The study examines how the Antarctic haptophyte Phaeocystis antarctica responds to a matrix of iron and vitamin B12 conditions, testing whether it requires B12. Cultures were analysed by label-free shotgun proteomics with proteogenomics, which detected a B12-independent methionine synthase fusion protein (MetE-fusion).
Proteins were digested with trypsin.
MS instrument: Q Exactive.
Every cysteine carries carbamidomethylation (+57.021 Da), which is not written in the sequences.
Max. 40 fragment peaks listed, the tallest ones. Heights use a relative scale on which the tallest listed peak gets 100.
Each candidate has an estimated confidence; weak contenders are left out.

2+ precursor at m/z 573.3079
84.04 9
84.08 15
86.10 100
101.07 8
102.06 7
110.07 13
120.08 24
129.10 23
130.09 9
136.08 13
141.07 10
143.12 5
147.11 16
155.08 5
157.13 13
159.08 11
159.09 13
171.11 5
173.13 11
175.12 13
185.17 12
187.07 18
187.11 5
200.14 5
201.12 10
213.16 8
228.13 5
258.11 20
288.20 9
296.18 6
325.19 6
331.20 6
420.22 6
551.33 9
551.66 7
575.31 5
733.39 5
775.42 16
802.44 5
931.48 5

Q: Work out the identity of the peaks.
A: y_1 +K = 147.11, y_5 = 575.31, y_7 +SL = 775.42, b_2 +AD = 187.07, b_3 +A = 258.11, y_1-H2O = 129.10, y_1-NH3 = 130.09, a_2 = 159.08, E-H2O immonium = 84.04, K-NH3 immonium = 84.08, L/I immonium = 86.10, E immonium = 102.06

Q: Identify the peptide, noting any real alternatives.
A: ADAISLDEALK
Match confidence: 0.99
Other candidates: n/a

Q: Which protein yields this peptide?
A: Proteasome endopeptidase complex (PANT1444_LOCUS6693, A0A7S0EDV3), residues 31 to 41.

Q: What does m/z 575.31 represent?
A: m/z 575.31 corresponds to y_5, i.e. the last 5 residues (DEALK), charge 1+.

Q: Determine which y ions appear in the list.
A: y1, y5 and y7.